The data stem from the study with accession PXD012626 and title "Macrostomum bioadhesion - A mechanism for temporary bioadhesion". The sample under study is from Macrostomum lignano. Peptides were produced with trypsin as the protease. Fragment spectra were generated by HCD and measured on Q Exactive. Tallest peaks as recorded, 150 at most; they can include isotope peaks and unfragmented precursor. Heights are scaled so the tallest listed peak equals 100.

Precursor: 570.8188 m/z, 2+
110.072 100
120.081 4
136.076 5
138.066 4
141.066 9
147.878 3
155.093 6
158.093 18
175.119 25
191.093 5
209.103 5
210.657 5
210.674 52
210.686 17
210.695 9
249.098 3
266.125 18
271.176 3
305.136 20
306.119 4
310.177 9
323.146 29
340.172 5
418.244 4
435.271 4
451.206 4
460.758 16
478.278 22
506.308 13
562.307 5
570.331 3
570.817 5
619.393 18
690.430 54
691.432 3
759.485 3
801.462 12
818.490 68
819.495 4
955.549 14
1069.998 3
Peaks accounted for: y1 175.119, y3 435.271, y4 506.308, y5 619.393, y6 690.430, y7 818.490, y8 955.549, y8²⁺ 478.278, b3 323.146, b4 451.206, y2-NH3 271.176, y3-NH3 418.244, y7-NH3 801.462, b3-H2O 305.136, b3-NH3 306.119, a2 158.093, precursor-NH3²⁺ 562.307, precursor²⁺ 570.817, int(AH) 209.103, int(HQ) 266.125, H immonium 110.072, F immonium 120.081, y6 13C 691.432, y7 13C 819.495
Suggested sequence: NAHQALAFLR
Reliability: very high
Formula: C51H81N17O13
Theoretical neutral mass: 1139.6200 Da
Mass error: +2.7 ppm
Matched intensity: 74%
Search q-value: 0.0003